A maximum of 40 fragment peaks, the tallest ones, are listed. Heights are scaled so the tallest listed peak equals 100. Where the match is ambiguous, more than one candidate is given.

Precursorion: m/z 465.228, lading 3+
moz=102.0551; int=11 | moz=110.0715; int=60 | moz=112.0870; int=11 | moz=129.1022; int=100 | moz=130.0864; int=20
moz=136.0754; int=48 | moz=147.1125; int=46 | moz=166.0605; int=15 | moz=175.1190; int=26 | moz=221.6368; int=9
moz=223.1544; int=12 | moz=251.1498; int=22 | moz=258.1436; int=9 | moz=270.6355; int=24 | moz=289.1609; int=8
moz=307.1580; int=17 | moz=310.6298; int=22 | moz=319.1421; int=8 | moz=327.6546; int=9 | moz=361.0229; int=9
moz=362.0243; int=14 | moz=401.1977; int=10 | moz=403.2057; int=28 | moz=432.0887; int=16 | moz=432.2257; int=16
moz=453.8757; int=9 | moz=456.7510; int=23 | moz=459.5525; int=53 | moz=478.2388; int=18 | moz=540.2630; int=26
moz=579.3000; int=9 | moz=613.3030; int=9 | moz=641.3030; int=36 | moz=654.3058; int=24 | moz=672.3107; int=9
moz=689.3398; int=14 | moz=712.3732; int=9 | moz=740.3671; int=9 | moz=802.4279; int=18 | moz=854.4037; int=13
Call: GRTYYVNHNNR
Reliability: firm, 99%
Also possible: none
Intensity explained: 48%; Bond coverage: 7 of 10; Protein match: E3 ubiquitin-protein ligase NEDD4-like (NEDD4L, Q96PU5); Taxon: Homo sapiens; Measured neutral mass: 1392.662 Da; Order not shown by the fragments: G1-Y4
Peak identities:
110.0715: H immonium
459.5525: precursor-NH3³⁺
136.0754: Y immonium
641.3030: b5
403.2057: y3
540.2630: y4
175.1190: y1
270.6355: y4²⁺
654.3058: y5
478.2388: b4
854.4037: b7
112.0870: R-NH3 immonium
740.3671: b6
327.6546: y5²⁺
712.3732: a6
319.1421: y5-NH3²⁺
289.1609: y2

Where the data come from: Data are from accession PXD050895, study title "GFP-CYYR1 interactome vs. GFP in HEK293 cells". Sample: Homo sapiens. Protease for the digest: trypsin. Precursors were fragmented using HCD; instrument: Q Exactive HF-X.